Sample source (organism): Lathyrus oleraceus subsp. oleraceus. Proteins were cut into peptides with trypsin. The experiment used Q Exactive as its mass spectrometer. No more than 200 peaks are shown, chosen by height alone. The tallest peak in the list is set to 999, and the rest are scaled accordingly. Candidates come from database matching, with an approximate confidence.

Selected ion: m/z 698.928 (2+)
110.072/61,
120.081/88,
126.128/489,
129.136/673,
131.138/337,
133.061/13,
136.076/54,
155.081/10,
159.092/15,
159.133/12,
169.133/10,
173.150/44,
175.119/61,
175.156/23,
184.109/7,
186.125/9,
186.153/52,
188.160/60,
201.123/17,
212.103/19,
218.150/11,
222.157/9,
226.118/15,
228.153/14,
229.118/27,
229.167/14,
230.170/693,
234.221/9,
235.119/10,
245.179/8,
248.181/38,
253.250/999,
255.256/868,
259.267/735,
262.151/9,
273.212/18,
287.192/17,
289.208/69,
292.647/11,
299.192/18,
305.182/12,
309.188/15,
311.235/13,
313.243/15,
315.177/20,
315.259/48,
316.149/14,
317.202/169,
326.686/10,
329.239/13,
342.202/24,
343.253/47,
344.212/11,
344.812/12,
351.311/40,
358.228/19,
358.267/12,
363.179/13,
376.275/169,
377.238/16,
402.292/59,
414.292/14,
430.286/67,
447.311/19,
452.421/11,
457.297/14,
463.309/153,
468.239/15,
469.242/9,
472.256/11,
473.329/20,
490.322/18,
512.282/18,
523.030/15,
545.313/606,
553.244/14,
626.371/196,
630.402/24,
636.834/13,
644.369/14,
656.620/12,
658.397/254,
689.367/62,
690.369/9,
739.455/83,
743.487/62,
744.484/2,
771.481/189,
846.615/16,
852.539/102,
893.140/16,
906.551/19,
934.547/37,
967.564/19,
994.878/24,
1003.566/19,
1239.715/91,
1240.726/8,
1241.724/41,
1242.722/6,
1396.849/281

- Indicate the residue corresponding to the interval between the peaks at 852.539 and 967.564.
  The match is aspartate (D): gap 115.025, residue mass 115.027.

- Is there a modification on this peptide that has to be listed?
  Yes. The peptide carries the following: a TMT 6/10/11-plex tag on the N-terminus and a TMT 6/10/11-plex tag on K8.

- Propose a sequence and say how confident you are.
  1. [TMT6plex]-SLDLLYSK[TMT6plex], almost certain

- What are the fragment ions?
  376.275 = y1+ | 463.309 = y2+ | 626.371 = y3+ | 739.455 = y4+ | 852.539 = y5+ | 967.564 = y6+ | 317.202 = b1+ | 430.286 = b2+ | 545.313 = b3+ | 658.397 = b4+ | 771.481 = b5+ | 934.547 = b6+ | 358.267 = y1-H2O+ | 1003.566 = b7-H2O+ | 289.208 = a1+ | 402.292 = a2+ | 630.402 = a4+ | 743.487 = a5+ | 906.551 = a6+ | 1396.849 = precursor+ | 342.202 = LDL internal | 136.076 = imm. Y | 230.170 = tag ion | 126.128 = reporter | 129.136 = reporter | 131.138 = reporter | 744.484 = a5+ isotope

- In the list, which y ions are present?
  y1, y2, y3, y4, y5 and y6.

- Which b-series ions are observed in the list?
  b1, b2, b3, b4, b5 and b6.

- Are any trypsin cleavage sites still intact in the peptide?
  No missed cleavages.

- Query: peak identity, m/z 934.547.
  What appears at m/z 934.547 is b6+, namely the first 6 residues (SLDLLY), charge 1+.